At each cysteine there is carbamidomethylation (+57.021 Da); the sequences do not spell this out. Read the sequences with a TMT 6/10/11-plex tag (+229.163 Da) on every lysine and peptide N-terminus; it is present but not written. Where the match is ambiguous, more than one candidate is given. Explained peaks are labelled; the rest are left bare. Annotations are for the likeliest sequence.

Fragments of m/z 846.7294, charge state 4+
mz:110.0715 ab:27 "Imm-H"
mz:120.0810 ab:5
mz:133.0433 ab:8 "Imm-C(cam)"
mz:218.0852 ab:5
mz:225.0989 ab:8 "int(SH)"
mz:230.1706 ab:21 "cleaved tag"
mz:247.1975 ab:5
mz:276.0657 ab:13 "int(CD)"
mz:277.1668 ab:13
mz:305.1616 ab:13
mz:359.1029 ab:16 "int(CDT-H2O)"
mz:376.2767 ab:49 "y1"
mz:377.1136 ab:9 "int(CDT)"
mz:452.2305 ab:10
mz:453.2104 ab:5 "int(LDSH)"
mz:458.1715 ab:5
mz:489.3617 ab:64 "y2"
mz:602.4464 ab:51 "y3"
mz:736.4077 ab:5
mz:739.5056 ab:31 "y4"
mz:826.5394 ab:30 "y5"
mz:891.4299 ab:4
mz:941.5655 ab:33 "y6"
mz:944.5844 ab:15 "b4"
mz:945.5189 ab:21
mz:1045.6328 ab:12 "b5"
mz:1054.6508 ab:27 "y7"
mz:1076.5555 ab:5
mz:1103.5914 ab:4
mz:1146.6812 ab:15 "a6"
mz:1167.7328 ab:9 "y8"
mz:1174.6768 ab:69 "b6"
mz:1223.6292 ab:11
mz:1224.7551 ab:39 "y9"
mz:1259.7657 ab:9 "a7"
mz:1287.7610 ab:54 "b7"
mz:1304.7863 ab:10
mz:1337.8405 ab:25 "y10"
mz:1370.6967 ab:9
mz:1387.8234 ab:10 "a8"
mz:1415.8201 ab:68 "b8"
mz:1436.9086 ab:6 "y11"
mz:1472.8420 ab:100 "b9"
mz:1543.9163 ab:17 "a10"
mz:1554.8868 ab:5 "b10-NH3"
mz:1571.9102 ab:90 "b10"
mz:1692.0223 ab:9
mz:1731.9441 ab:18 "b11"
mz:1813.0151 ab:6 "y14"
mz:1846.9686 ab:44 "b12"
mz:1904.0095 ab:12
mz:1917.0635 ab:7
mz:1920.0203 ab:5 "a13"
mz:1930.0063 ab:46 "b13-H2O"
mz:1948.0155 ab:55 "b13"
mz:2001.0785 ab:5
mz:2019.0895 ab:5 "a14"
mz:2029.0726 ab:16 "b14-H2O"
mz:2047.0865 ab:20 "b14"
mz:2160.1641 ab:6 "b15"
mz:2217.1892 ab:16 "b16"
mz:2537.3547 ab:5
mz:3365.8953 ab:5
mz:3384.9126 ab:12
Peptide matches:
1. EKVETELQGVCDTVLGLLDSHLIK (almost certain, 99%)
Chemical formula: C141[13C]12H258N33[15N]3O46S | Mass error: -3.1 ppm | Protein: 14-3-3 protein sigma (SFN, P31947) | Position in protein: 86-109 | Taxon: Homo sapiens | Neutral mass: 3382.888 Da | Residues whose order the peaks leave open: E1-E4

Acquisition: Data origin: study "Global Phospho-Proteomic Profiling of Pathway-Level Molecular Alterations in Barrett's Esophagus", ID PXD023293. Organism(s): Homo sapiens. Conditions of this sample: material: esophageal biopsy; multiplexed: Barrett's esophagus, paired adjacent normal and non-Barrett's control biopsies. Enzyme used for proteolysis: trypsin. Spectra from Q Exactive HF-X. Fragments with a clear isotope pattern were recalculated as singly charged ions.